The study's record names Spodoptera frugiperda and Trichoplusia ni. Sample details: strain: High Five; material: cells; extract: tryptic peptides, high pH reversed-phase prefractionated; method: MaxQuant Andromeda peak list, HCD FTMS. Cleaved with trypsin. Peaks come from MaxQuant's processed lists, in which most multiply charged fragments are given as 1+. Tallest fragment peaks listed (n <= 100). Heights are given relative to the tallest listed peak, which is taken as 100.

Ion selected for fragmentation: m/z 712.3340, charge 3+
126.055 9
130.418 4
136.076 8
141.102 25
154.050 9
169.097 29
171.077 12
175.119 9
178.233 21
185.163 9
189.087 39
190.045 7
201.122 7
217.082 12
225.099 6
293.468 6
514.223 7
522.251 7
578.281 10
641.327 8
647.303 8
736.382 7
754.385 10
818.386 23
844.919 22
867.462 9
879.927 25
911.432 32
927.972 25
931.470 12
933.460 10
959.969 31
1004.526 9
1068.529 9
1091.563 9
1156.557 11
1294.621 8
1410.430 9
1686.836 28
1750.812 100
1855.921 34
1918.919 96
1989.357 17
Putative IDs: {"SEPASEELHSHLFM[+15.9949]SYVR": "90%"}
Precursor mass error: +0.6 ppm
Matched intensity: 56%
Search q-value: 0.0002
Protein match: N-terminal acetyltransferase B complex subunit MDM20 homolog (LOC113502879, A0A7E5WIA1)
Location: 111-128
Species: Trichoplusia ni
Annotated peaks:
imm(Y) 136.076
PA-CO internal 141.102
PA internal 169.097
y1 175.119
a2 189.087
b2 217.082
HS internal 225.099
y9(2+) 578.281
y6-CH4SO 754.385
y6 818.386
y15(2+) 911.432
y7 931.470
y8-CH4SO 1004.526
y8 1068.529
y9-CH4SO 1091.563
y14 1750.812
y16 1918.919